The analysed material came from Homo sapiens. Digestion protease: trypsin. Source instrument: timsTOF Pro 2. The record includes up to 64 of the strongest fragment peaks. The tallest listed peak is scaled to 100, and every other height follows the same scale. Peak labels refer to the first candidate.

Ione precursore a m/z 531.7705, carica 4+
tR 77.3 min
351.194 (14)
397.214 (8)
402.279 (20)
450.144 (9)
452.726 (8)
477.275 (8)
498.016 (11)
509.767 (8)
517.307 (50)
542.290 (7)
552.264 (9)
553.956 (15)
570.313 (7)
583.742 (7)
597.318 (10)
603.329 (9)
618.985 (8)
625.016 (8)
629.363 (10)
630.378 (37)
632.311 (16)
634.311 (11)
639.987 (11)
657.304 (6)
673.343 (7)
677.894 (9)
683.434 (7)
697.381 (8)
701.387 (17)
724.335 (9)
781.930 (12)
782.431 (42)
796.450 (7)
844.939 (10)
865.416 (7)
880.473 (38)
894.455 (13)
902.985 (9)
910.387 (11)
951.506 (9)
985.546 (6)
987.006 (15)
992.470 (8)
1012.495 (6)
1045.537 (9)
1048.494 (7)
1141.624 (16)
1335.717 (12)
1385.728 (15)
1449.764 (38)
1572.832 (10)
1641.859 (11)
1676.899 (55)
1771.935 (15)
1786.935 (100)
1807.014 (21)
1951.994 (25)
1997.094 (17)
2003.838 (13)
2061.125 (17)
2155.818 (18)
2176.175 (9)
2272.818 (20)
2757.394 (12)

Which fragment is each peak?
402.279 -> y(3), 517.307 -> y(4), 630.378 -> y(5), 880.473 -> y(7), 951.506 -> y(8), 1335.717 -> y(11), 1449.764 -> y(12), 781.930 -> y(13)²⁺, 1676.899 -> y(14), 902.985 -> y(15)²⁺, 1951.994 -> y(16), 1786.935 -> y(15)-H2O, 894.455 -> y(15)-NH3²⁺, 657.304 -> b(6)-H2O

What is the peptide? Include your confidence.
  ATM[+15.9949]QNLNDRLASYLDKVR | secure, 99%